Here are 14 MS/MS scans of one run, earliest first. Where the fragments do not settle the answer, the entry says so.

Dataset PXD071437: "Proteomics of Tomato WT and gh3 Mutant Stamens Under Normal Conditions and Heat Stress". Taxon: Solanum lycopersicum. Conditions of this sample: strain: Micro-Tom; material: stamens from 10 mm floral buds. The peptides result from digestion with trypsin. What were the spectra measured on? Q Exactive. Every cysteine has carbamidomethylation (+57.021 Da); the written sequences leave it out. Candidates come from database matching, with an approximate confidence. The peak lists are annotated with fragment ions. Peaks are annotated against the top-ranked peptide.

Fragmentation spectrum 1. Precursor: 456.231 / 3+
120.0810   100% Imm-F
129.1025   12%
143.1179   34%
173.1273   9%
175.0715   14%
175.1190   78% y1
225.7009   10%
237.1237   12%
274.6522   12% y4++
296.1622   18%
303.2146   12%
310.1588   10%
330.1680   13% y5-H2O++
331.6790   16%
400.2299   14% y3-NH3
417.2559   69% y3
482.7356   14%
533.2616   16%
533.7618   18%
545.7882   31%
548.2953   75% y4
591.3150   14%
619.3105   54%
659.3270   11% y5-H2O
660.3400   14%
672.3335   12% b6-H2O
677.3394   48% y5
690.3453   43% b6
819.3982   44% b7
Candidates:
1. AEKVFDEMLER | 35%

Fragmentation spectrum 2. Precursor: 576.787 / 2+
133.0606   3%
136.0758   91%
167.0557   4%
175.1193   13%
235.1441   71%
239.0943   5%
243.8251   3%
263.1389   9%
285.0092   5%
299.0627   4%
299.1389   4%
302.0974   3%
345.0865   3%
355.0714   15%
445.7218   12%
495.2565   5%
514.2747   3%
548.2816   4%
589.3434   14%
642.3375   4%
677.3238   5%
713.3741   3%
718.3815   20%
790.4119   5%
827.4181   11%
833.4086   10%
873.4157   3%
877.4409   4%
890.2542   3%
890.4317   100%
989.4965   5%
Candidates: unassigned

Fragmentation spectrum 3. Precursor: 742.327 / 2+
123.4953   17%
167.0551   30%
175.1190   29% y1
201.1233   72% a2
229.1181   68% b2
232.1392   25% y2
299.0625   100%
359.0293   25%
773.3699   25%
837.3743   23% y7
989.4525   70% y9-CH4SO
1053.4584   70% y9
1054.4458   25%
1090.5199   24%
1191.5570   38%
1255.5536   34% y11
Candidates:
1. VETTSEDEM[Oxidation]TIGR | 75%

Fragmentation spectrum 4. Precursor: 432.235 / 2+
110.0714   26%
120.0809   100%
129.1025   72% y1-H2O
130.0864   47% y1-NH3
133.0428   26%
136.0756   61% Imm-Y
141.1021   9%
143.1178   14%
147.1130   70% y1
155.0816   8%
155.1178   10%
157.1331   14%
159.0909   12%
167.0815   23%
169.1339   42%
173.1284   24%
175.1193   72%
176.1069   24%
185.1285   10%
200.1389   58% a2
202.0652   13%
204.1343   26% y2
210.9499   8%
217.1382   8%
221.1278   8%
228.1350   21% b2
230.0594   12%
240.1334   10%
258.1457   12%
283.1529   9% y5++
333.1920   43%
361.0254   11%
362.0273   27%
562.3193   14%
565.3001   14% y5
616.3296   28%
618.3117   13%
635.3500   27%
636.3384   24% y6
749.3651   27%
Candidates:
1. NLAPTYGK | 70%

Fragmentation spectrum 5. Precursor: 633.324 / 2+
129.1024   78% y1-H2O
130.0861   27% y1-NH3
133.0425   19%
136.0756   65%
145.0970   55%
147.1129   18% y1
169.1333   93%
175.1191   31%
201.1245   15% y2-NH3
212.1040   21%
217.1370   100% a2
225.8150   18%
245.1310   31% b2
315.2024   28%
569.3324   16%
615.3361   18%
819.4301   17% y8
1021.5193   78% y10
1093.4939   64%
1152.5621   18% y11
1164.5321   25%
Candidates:
1. LMTTDTQSVAAK | 90%

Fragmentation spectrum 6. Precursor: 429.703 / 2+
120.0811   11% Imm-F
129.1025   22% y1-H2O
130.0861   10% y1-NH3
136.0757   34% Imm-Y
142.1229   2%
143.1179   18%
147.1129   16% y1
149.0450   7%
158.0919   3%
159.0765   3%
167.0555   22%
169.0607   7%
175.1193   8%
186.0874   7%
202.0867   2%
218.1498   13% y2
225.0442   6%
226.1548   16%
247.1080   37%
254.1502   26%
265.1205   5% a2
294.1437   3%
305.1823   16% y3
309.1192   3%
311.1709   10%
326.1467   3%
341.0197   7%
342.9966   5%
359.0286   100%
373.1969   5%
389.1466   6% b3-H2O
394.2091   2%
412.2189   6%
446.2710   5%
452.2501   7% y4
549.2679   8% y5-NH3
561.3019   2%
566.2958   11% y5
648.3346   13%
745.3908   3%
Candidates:
1. EYNFSAK | 95%

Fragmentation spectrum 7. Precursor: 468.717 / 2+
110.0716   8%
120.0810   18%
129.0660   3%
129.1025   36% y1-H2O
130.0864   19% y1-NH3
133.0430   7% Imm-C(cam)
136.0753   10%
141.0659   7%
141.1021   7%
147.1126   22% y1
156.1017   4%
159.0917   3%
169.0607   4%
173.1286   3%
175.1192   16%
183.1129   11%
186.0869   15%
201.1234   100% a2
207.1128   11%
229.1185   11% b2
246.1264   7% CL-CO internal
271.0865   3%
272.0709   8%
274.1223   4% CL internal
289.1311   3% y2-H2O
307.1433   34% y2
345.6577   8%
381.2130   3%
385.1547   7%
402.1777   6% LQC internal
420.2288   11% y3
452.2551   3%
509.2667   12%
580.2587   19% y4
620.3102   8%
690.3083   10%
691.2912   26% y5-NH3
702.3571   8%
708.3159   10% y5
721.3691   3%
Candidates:
1. DLQCLCK | 85%
2. DLQCICK | 5%
These differ only by I and L, which have the same mass.

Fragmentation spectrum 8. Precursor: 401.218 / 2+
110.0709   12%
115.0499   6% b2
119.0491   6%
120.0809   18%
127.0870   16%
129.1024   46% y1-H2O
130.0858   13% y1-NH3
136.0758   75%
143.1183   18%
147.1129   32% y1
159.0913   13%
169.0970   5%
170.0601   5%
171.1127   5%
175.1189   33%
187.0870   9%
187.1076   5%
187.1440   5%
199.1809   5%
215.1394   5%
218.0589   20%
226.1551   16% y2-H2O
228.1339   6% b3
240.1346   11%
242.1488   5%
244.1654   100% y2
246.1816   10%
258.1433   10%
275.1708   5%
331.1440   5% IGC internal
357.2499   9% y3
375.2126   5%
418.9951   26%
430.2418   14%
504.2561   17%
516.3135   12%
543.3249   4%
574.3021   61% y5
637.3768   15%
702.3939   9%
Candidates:
1. GGIGCIPK | 80%

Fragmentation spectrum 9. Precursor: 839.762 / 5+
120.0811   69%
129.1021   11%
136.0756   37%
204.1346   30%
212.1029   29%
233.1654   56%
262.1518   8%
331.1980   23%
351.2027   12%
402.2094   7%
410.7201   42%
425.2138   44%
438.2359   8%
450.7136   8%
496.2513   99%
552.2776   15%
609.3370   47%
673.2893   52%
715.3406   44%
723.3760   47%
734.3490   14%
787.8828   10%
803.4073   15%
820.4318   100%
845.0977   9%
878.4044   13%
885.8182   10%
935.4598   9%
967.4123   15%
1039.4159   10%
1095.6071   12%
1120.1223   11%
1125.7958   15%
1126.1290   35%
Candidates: no peptide assigned

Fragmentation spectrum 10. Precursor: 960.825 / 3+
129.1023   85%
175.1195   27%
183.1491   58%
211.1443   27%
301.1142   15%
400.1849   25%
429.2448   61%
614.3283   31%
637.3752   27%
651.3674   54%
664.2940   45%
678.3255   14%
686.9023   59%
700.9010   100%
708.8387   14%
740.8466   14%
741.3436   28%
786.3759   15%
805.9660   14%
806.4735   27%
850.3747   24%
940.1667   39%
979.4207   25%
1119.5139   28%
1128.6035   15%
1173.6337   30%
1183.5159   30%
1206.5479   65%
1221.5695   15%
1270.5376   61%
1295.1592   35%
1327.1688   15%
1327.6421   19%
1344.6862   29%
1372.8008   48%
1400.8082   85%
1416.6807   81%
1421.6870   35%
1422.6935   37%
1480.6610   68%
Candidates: unidentified

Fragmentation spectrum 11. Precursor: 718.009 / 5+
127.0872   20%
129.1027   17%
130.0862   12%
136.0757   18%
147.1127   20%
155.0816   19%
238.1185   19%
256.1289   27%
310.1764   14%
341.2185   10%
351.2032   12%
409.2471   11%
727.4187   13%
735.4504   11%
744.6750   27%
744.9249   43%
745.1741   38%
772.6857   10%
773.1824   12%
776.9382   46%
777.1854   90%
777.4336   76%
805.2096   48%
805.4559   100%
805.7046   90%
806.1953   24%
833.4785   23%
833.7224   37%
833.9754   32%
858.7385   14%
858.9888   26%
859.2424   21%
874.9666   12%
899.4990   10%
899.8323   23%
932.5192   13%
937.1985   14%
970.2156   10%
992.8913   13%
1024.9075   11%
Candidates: unknown

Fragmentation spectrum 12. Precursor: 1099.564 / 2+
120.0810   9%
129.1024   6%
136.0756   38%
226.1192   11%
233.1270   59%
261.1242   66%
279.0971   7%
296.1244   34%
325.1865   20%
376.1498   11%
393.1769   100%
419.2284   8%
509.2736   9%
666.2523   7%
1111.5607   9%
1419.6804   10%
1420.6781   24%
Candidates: unidentified

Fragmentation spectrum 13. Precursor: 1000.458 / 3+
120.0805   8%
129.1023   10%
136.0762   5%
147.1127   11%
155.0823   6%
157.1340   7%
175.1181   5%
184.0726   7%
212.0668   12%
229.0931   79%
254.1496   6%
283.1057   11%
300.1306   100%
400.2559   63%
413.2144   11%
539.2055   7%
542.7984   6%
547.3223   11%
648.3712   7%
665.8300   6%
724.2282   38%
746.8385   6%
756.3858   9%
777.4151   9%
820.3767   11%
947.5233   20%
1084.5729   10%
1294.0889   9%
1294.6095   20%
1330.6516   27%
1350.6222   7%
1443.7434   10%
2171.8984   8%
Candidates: no peptide assigned

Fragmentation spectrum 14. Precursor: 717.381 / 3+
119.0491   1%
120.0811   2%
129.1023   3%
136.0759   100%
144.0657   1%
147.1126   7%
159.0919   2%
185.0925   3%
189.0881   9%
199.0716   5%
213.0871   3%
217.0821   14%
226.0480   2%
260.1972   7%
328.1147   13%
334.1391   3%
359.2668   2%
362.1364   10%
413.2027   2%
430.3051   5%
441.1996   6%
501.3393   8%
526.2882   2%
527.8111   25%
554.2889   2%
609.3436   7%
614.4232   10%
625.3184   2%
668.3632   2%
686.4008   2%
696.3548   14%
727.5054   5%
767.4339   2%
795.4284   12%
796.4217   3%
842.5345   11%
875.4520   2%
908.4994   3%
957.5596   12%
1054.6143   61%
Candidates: none found